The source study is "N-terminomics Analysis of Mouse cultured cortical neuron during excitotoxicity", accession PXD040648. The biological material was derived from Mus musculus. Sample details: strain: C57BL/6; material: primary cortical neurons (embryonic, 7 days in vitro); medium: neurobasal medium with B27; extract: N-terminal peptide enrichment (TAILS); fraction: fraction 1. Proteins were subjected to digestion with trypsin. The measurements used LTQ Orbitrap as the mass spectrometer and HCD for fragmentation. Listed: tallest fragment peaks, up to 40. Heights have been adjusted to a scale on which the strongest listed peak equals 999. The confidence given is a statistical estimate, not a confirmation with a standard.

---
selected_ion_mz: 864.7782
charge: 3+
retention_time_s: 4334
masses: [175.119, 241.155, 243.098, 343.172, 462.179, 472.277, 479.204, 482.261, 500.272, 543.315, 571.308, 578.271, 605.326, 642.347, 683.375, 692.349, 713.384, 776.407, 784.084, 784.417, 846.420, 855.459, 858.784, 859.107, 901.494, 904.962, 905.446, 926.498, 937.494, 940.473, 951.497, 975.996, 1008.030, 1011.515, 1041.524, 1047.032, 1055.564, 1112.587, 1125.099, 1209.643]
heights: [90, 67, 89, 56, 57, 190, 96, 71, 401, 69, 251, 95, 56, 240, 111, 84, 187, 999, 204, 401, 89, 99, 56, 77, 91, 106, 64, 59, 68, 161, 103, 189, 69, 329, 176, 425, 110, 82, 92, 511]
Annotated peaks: none
Proposed peptide: none found